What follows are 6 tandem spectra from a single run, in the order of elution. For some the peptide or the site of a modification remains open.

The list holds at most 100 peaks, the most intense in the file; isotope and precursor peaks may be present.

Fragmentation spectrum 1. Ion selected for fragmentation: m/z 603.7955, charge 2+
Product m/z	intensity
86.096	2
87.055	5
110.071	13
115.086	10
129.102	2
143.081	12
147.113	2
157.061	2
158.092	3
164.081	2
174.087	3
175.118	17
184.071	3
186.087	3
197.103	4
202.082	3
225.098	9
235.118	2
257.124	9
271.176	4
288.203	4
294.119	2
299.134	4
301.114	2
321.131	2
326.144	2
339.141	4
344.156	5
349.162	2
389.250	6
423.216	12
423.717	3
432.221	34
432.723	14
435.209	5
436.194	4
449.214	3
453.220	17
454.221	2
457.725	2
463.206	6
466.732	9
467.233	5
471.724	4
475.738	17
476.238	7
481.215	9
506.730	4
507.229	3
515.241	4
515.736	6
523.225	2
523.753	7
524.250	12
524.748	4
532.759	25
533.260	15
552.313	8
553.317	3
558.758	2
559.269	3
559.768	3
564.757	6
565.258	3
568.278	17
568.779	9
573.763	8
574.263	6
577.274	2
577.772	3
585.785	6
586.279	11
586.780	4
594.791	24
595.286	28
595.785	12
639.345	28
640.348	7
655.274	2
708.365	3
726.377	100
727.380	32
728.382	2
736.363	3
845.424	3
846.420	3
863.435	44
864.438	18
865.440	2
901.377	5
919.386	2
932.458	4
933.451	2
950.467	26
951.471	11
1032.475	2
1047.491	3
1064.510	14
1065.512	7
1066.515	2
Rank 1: AANSHSSYTLR, very high
Molecular formula: C50H79N17O18
Explained intensity: 87%
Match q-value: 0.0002
Measured neutral mass: 1205.576 Da
Labelled peaks: 86.096: imm L/I, 87.055: imm N, 110.071: imm H, 115.086: a2, 143.081: b2, 158.092: y1-NH3, 174.087: internal NS-CO, 175.118: y1, 184.071: internal NS-H2O, 186.087: internal AN, 197.103: internal SH-CO, 202.082: internal NS, 225.098: internal SH, 257.124: b3, 271.176: y2-NH3, 288.203: y2, 321.131: internal NSH-H2O, 326.144: b4-H2O, 339.141: internal NSH, 344.156: b4, 389.250: y3, 423.216: y7-H2O++, 423.717: y7-H2O++ isotope, 432.221: y7++, 432.723: y7++ isotope, 453.220: a5, 454.221: a5 isotope, 463.206: b5-H2O, 466.732: y8-H2O++, 467.233: y8-H2O++ isotope, 475.738: y8++, 476.238: y8++ isotope, 481.215: b5, 523.753: y9-H2O++, 524.250: y9-NH3++, 524.748: y9-NH3++ isotope, 532.759: y9++, 533.260: y9++ isotope, 552.313: y4, 553.317: y4 isotope, 559.269: y10-H2O++, 559.768: y10-NH3++, 568.278: y10++, 568.779: y10++ isotope, 594.791: prec-H2O++, 595.286: prec-NH3++, 595.785: prec-NH3++ isotope, 639.345: y5, 640.348: y5 isotope, 655.274: b7, 708.365: y6-H2O, 726.377: y6, 727.380: y6 isotope, 728.382: y6 2nd isotope, 845.424: y7-H2O, 846.420: y7-H2O isotope, 863.435: y7, 864.438: y7 isotope, 865.440: y7 2nd isotope, 901.377: b9-H2O, 919.386: b9, 932.458: y8-H2O, 950.467: y8, 951.471: y8 isotope, 1032.475: b10, 1047.491: y9-NH3, 1064.510: y9, 1065.512: y9 isotope, 1066.515: y9 2nd isotope

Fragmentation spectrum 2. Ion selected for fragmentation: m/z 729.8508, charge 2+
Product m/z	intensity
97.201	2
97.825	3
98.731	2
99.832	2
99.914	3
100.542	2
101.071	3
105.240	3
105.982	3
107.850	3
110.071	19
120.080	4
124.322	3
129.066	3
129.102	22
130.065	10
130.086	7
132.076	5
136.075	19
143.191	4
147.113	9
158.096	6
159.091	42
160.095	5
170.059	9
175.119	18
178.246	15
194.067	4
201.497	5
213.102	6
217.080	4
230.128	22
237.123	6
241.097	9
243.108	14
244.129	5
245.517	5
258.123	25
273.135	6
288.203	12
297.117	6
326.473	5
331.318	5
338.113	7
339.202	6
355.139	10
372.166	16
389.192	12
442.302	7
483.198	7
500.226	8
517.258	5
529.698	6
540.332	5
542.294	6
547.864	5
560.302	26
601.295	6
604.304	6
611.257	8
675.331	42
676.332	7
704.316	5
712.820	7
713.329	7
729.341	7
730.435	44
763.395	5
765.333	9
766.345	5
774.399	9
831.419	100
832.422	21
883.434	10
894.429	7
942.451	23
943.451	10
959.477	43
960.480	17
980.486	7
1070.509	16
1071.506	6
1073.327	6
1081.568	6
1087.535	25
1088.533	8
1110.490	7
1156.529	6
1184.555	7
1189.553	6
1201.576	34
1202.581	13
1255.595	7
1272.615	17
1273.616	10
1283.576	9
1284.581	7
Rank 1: WANQQGVDE[Methyl]EIR, low; or WANQQGVDEE[Methyl]IR, low
These differ only in where the modification sits.
Measured neutral mass: 1457.687 Da
Labelled peaks (top candidate): 101.071: imm Q, 159.091: imm W, 160.095: imm W isotope, 175.119: y1, 230.128: a2, 243.108: internal NQ, 258.123: b2, 288.203: y2, 355.139: b3-NH3, 372.166: b3, 483.198: b4-NH3, 500.226: b4, 542.294: y4-H2O, 560.302: y4, 601.295: y10++, 611.257: b5-NH3, 675.331: y5, 676.332: y5 isotope, 774.399: y6, 831.419: y7, 832.422: y7 isotope, 942.451: y8-NH3, 943.451: y8-NH3 isotope, 959.477: y8, 960.480: y8 isotope, 1070.509: y9-NH3, 1071.506: y9-NH3 isotope, 1087.535: y9, 1088.533: y9 isotope, 1184.555: y10-NH3, 1201.576: y10, 1202.581: y10 isotope, 1255.595: y11-NH3, 1272.615: y11, 1273.616: y11 isotope

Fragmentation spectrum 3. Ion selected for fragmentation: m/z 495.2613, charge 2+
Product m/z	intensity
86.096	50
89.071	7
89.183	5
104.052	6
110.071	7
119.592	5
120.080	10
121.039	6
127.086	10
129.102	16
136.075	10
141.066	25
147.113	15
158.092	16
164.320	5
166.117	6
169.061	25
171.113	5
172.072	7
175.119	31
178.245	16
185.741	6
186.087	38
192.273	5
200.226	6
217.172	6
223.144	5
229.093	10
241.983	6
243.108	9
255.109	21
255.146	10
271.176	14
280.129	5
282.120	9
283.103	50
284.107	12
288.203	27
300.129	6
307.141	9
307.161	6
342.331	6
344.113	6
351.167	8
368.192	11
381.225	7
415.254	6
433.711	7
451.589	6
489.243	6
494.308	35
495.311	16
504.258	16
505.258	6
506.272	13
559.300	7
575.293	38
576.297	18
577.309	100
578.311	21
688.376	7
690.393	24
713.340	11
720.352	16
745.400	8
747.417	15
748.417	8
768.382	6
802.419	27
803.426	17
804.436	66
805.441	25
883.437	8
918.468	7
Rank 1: ANGGIAW[Dioxidation]IR, high
Molecular formula: C43H68N14O13
Explained intensity: 53%
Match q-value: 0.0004
Measured neutral mass: 988.508 Da
Labelled peaks: 86.096: imm L/I, 158.092: a2, 169.061: b2-NH3, 171.113: internal GI, 172.072: internal NG, 175.119: y1, 186.087: b2, 229.093: internal NGG, 243.108: b3, 271.176: y2-NH3, 282.120: b4-H2O, 283.103: b4-NH3, 284.107: b4-NH3 isotope, 288.203: y2, 300.129: b4, 489.243: y3-NH3, 506.272: y3, 559.300: y4-H2O, 577.309: y4, 578.311: y4 isotope, 690.393: y5, 747.417: y6, 748.417: y6 isotope, 804.436: y7, 805.441: y7 isotope

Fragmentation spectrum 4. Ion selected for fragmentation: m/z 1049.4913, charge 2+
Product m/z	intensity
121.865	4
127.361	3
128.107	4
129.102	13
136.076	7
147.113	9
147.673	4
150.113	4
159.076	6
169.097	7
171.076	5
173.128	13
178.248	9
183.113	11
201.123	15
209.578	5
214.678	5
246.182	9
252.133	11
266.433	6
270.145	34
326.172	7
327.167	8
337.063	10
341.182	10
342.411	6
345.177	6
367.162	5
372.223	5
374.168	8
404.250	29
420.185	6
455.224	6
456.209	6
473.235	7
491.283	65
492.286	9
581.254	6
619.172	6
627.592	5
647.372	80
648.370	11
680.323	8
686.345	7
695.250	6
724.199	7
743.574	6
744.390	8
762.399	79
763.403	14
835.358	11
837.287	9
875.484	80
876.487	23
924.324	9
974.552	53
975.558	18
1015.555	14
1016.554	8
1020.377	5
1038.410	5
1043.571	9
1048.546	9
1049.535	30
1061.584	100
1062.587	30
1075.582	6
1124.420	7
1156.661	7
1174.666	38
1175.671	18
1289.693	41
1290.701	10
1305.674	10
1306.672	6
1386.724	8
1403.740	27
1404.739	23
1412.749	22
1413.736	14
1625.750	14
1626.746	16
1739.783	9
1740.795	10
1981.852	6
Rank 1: VTSANC[Cysteinyl]NDLSVIDGVSGTVK, high
Molecular formula: C84H144N24O34S2
Explained intensity: 76%
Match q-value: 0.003
Measured neutral mass: 2096.968 Da
Labelled peaks: 129.102: y1-H2O, 147.113: y1, 159.076: internal SA, 173.128: a2, 183.113: b2-H2O, 201.123: b2, 246.182: y2, 270.145: b3-H2O, 337.063: internal NC[Cysteinyl], 341.182: b4-H2O, 345.177: internal VSGT, 374.168: internal TSAN, 404.250: y4, 455.224: b5-H2O, 456.209: b5-NH3, 473.235: b5, 491.283: y5, 492.286: y5 isotope, 647.372: y7, 648.370: y7 isotope, 695.250: b6, 744.390: y8-H2O, 762.399: y8, 763.403: y8 isotope, 875.484: y9, 876.487: y9 isotope, 924.324: b8, 974.552: y10, 975.558: y10 isotope, 1020.377: b9-NH3, 1043.571: y11-H2O, 1061.584: y11, 1062.587: y11 isotope, 1156.661: y12-H2O, 1174.666: y12, 1175.671: y12 isotope, 1289.693: y13, 1290.701: y13 isotope, 1403.740: y14, 1404.739: y14 isotope, 1625.750: y15, 1626.746: y15 isotope, 1739.783: y16, 1740.795: y16 isotope

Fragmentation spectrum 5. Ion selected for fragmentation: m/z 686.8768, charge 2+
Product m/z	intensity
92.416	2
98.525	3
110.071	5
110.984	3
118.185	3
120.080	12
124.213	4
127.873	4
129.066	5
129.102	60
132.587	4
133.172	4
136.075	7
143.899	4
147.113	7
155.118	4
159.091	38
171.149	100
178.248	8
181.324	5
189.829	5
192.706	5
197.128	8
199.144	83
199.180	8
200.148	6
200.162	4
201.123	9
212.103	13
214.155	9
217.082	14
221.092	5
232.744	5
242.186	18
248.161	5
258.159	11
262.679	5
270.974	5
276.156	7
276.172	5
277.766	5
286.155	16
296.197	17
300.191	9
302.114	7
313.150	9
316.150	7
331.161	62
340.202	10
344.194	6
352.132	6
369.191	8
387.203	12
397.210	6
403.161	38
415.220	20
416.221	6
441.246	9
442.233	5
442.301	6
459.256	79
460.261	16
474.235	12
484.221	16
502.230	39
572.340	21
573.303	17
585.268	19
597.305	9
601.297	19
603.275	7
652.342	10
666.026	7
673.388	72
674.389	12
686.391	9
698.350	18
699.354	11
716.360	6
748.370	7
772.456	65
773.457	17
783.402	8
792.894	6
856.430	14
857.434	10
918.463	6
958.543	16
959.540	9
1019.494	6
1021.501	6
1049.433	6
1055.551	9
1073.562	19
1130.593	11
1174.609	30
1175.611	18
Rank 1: VVTDWVTIKPNT, very high
Molecular formula: C63H101N15O19
Explained intensity: 68%
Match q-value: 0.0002
Measured neutral mass: 1371.739 Da
Labelled peaks: 159.091: imm W, 171.149: a2, 199.144: b2, 200.148: b2 isotope, 201.123: internal VT, 212.103: internal PN, 217.082: y2-NH3, 242.186: internal IK, 258.159: internal WV-CO, 286.155: internal WV, 300.191: b3, 302.114: internal DW, 313.150: y3-H2O, 316.150: internal VTD, 331.161: y3, 369.191: internal WVT-H2O, 387.203: internal WVT, 397.210: b4-H2O, 403.161: internal TDW, 415.220: b4, 416.221: b4 isotope, 441.246: y4-H2O, 442.233: y4-NH3, 442.301: internal VTIK, 459.256: y4, 460.261: y4 isotope, 502.230: internal VTDW, 572.340: y5, 573.303: a5, 601.297: b5, 673.388: y6, 674.389: y6 isotope, 772.456: y7, 773.457: y7 isotope, 783.402: b7-H2O, 958.543: y8, 959.540: y8 isotope, 1055.551: y9-H2O, 1073.562: y9, 1174.609: y10, 1175.611: y10 isotope

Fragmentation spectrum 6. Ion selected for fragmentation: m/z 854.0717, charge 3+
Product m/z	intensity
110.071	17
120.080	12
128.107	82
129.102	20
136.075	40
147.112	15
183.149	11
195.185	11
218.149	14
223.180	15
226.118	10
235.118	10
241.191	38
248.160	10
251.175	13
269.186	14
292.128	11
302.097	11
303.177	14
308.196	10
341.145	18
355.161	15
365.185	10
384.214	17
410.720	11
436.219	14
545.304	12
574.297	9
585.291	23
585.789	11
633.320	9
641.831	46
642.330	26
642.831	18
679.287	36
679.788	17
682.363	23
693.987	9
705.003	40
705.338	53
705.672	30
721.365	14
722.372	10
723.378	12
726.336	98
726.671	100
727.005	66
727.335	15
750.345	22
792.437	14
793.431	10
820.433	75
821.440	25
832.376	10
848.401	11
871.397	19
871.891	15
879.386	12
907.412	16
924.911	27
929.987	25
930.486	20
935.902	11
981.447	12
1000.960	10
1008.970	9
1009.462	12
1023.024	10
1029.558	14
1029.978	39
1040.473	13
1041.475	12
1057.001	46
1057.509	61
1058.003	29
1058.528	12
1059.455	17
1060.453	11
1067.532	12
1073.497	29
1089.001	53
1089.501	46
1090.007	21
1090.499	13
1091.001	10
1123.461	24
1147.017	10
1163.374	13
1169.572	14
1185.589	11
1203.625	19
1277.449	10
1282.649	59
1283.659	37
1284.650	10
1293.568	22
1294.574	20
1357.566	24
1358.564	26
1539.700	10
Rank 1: [Acetyl]-LLDPPLHEFVPHDEEGQEAM[Oxidation]AK, high
Molecular formula: C113H170N28O38S
Explained intensity: 50%
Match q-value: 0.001
Measured neutral mass: 2559.193 Da
Labelled peaks: 110.071: imm H, 120.080: imm F, 128.107: a1, 129.102: y1-H2O, 147.112: y1, 218.149: y2, 241.191: a2, 251.175: b2-H2O, 269.186: b2, 308.196: internal PPL, 365.185: y3, 384.214: b3, 436.219: y4, 574.297: internal PPLHE, 679.287: y12++, 679.788: y12++ isotope, 721.365: internal PPLHEF, 722.372: internal PPLHEF isotope, 723.378: internal PLHEFV, 726.336: y19+++, 726.671: y19+++ isotope, 727.005: y19+++ 2nd isotope, 727.335: y19+++ 3rd isotope, 750.345: y7, 848.401: prec-NH3+++, 879.386: y8, 1040.473: y18++, 1057.001: y19-CH4SO++, 1057.509: y19-CH4SO++ isotope, 1058.003: y19-CH4SO++ 2nd isotope, 1059.455: y10-CH4SO, 1060.453: y10-CH4SO isotope, 1089.001: y19++, 1089.501: y19++ isotope, 1090.007: y19++ 2nd isotope, 1090.499: y19++ 3rd isotope, 1123.461: y10, 1293.568: y12-CH4SO, 1294.574: y12-CH4SO isotope, 1357.566: y12, 1358.564: y12 isotope, 1539.700: y14-CH4SO

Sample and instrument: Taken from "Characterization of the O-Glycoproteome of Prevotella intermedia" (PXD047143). In terms of species, the sample is from Prevotella intermedia ATCC 25611 = DSM 20706. Prevotella intermedia was fractionated into membrane, soluble, detergent-extracted inner membrane and outer membrane vesicle samples to characterise its O-glycoproteome. Some membrane and vesicle samples were partially deglycosylated with trifluoromethanesulfonic acid. Proteins were separated by SDS-PAGE into 12 gel segments, digested and analysed by LC-MS/MS. Conditions of this sample: strain: ATCC 25611. Enzyme used for proteolysis: trypsin. Acquisition instrument: Orbitrap Fusion Lumos.